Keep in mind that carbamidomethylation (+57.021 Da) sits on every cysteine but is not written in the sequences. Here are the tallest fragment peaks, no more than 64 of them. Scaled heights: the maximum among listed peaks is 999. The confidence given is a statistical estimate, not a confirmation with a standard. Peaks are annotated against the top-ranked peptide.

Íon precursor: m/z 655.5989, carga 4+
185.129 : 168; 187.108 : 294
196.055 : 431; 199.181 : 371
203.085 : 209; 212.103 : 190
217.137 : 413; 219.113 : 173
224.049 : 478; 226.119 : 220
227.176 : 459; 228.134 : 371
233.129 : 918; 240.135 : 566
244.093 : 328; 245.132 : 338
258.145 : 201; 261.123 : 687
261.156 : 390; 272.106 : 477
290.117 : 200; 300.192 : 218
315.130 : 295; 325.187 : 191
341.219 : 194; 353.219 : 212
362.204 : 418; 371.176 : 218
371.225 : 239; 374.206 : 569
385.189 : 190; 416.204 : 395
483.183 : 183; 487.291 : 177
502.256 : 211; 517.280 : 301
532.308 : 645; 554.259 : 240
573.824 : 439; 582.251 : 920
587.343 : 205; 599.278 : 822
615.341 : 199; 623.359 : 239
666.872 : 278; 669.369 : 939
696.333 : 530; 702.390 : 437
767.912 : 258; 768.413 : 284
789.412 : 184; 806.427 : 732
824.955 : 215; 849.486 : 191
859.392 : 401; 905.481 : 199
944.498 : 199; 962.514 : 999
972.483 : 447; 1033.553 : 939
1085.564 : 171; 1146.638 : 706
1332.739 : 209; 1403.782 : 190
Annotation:
185.129	int. LA
187.108	int. SV
199.181	int. LL-CO
203.085	int. MA
212.103	int. NP
217.137	int. LM-CO
227.176	int. LL
228.134	b3
233.129	int. PY-CO
244.093	int. GAD
245.132	int. LM
258.145	y5-NH3 2+
261.123	int. PY
261.156	y2
272.106	int. MAS-H2O
290.117	int. MAS
300.192	int. SVL
315.130	int. AGAD
341.219	int. VLAG
362.204	y3
374.206	int. PYL
487.291	int. PYLL
517.280	y10 2+
532.308	y5
573.824	y11 2+
582.251	b7-NH3
599.278	b7
623.359	y12 2+
666.872	y13 2+
669.369	y6
696.333	b8
702.390	y14 2+
767.912	y15 2+
768.413	y15 2+ isotope
806.427	y7
859.392	b9
944.498	y9-H2O
962.514	y9
972.483	b10
1033.553	y10
1085.564	b11
1146.638	y11
1332.739	y13
1403.782	y14
Putative peptide: VAGADANPYLLMASVLAGVHHGLTNK
Confidence: almost certain
Mass error: +1.0 ppm
Cleavages seen: 17 of 25
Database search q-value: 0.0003
Precursor neutral mass: 2618.366 Da
Stretches of unproven order: V1-G3, A4-N7, G18-V19, G22-L23, N25-K26

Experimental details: enzyme=trypsin. These are HCD spectra acquired on Q Exactive.